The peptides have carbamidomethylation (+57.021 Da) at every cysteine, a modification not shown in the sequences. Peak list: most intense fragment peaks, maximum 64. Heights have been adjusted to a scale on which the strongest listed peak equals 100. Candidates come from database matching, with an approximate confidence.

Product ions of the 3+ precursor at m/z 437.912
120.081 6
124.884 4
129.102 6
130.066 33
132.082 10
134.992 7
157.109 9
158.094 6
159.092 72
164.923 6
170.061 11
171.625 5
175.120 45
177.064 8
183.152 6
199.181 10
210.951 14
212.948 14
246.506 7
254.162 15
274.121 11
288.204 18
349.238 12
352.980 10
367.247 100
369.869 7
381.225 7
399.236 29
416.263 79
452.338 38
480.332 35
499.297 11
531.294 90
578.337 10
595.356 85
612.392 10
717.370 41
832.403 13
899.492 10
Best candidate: RPLIDWDQIR
Confidence in the match: high
Elemental formula: C59H94N18O16; Neutral mass: 1310.714 Da; Residues the ladder does not order: R1-P2
Annotated peaks:
* 175.120 = y1
* 288.204 = y2
* 416.263 = y3
* 531.294 = y4
* 717.370 = y5
* 832.403 = y6
* 254.162 = b2
* 367.247 = b3
* 480.332 = b4
* 595.356 = b5
* 157.109 = y1-H2O
* 158.094 = y1-NH3
* 399.236 = y3-NH3
* 349.238 = b3-H2O
* 578.337 = b5-NH3
* 452.338 = a4
* 159.092 = immonium W

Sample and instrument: The sample was sourced from Homo sapiens. Precursors were fragmented using HCD.